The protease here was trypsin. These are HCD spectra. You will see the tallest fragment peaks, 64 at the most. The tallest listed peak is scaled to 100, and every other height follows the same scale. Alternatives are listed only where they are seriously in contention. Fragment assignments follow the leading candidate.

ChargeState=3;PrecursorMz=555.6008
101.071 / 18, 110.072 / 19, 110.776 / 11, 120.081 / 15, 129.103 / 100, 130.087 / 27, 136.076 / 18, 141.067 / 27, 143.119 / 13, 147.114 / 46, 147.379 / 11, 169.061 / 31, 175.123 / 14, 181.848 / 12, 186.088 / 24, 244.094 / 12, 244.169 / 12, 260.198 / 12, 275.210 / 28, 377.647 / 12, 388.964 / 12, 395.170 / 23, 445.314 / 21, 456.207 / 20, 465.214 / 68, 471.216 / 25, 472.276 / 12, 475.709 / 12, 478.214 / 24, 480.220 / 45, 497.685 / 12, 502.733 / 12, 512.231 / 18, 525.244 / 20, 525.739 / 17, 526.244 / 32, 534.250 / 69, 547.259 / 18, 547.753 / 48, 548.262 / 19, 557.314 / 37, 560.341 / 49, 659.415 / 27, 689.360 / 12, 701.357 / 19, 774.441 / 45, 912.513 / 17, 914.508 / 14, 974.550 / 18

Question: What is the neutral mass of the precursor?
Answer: 1663.781 Da, obtained as 3 × (m/z − 1.00728).

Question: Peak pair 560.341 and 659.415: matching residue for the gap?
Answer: The peaks are 99.074 apart, matching valine (V) with residue mass 99.068.

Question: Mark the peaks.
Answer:
- y1-H2O, 129.103
- y5, 560.341
- y1, 147.114
- y7, 774.441
- b2-NH3, 169.061
- y2, 275.210
- y6, 659.415
- y1-NH3, 130.087
- b2, 186.088
- y4, 445.314
- y9, 974.550

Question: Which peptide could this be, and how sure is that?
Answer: ANENDM[Oxidation]SIDVN[Deamidated]GIKK (99%)

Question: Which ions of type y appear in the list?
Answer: y1, y2, y4, y5, y6, y7 and y9.